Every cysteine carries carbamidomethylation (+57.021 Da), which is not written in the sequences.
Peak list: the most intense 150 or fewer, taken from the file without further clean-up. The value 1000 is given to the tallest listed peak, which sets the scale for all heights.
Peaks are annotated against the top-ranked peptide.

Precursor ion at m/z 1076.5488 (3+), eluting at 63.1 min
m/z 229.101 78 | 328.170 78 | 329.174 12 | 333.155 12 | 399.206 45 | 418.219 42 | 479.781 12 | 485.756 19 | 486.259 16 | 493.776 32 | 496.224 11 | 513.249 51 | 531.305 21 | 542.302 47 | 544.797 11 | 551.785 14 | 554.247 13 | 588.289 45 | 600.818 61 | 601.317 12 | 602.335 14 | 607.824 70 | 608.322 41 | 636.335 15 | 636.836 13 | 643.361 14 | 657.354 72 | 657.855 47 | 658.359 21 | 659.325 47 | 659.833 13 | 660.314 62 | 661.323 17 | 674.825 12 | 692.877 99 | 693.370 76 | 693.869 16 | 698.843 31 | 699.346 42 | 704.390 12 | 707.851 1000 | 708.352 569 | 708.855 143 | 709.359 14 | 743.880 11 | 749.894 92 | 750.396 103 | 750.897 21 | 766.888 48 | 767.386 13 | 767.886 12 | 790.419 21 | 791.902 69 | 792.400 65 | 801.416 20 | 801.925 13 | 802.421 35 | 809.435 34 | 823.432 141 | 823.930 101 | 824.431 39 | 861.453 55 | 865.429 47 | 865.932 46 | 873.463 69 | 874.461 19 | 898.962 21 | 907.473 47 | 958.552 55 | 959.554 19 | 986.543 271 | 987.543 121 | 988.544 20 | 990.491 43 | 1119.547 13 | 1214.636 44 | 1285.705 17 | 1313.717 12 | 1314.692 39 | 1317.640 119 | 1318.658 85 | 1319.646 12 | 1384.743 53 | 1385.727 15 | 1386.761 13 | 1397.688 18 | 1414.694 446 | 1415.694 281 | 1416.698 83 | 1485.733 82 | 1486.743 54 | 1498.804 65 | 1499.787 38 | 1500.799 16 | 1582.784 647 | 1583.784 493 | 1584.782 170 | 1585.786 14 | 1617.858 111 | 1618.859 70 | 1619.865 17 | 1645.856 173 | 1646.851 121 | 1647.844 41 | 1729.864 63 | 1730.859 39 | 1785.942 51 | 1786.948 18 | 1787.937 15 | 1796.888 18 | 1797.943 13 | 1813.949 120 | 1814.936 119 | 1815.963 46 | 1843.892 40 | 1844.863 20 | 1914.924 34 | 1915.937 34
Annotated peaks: no assignments
Possible sequences: no confident match
Measured neutral mass: 3226.625 Da

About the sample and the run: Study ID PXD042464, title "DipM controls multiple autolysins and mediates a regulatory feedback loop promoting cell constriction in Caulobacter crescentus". Derived from Caulobacter vibrioides. Experimental condition: strain: NA1000 derivative; material: cells; extract: anti-FLAG co-immunoprecipitation after formaldehyde crosslinking. The proteins were cleaved with trypsin. Precursors were fragmented using HCD; instrument: Q Exactive Plus.